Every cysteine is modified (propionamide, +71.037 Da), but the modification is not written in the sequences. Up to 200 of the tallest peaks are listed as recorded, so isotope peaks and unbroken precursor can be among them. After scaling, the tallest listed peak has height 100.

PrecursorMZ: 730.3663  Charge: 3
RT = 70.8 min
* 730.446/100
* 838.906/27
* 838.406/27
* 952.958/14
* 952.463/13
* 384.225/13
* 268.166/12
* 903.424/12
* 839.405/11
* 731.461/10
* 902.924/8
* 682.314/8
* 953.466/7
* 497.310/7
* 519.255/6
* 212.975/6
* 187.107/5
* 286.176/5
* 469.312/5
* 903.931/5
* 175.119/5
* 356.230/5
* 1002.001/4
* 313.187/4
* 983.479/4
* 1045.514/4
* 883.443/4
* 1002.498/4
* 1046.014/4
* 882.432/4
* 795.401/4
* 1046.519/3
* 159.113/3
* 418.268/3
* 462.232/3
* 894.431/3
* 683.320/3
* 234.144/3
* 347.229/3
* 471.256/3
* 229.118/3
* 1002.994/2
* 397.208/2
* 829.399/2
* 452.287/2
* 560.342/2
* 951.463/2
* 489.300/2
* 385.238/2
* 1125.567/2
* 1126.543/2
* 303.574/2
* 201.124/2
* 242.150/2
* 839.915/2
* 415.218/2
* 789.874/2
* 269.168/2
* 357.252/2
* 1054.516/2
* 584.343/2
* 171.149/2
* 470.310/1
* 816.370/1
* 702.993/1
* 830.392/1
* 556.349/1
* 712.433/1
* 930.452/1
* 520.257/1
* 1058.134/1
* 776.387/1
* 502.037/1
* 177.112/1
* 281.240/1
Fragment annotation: none
Leading candidate: no confident match
Neutral mass: 2188.077 Da

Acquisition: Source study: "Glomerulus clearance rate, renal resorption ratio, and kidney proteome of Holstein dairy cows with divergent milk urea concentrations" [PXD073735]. Source species: Bos taurus. Recorded for this sample: strain: German Holstein; material: kidney cortex and medulla; medium: total mixed ration, 15% crude protein. Peptides were generated by digestion with trypsin. MS/MS acquired on Q Exactive HF.